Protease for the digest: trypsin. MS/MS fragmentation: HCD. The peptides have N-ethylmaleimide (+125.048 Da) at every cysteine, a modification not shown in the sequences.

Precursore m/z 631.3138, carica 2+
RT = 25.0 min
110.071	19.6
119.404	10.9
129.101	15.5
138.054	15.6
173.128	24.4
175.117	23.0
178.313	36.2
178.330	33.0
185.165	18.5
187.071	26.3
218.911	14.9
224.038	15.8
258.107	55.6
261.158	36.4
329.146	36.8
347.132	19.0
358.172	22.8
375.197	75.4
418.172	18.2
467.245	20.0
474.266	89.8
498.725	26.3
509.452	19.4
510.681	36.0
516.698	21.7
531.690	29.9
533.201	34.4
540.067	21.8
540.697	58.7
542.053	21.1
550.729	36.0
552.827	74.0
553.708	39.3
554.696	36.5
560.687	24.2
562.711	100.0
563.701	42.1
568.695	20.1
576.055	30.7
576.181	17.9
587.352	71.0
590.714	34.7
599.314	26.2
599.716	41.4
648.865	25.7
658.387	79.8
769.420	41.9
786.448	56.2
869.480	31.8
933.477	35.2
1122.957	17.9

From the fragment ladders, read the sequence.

With a charge of 2+, the precursor at m/z 631.3138 amounts to 1260.613 Da as a neutral molecule.

y-ion series, C-terminus onward, starting at 19.018 (water plus a proton):
y2 261.158: +242.140 = possibly E + L/I, or K + N (order not shown)
y3 375.197: +114.039 = N
y4 474.266: +99.069 = V
y5 587.352: +113.086 = L/I
y6 658.387: +71.035 = A
y7 786.448: +128.061 = Q
y8 933.477: +147.029 = M(+15.99)
What is left from the last y ion to MH+: 328.14 = residues left unassigned

Reading from the N-terminal end, the b series starts at a proton (1.007):
b 187.071: +186.064 = possibly W, or A + D, or E + G (order not shown)
b 258.107: +71.036 = A
b 329.146: +71.039 = A

From these steps alone: <gap 186.064>AAM[+15.9949]QALVN<gap 242.140>. Any L could be I.

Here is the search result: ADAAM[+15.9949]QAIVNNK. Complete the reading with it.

The gap of 186.064 is AD, calculated 186.064.
The gap of 242.140 is NK, calculated 242.138.
Total: 1260.613 Da calculated, 1260.613 Da from the precursor.

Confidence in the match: very strong, 99%
Fragment assignments: {"129.10": "y1-H2O", "187.07": "b2", "258.11": "b3", "261.16": "y2", "329.15": "b4", "358.17": "y3-NH3", "375.20": "y3", "418.17": "internal AAM[+15.9949]Q", "467.25": "y8²⁺", "474.27": "y4", "587.35": "y5", "599.31": "parent-CH4SO²⁺", "658.39": "y6", "769.42": "y7-NH3", "786.45": "y7", "869.48": "y8-CH4SO", "933.48": "y8"}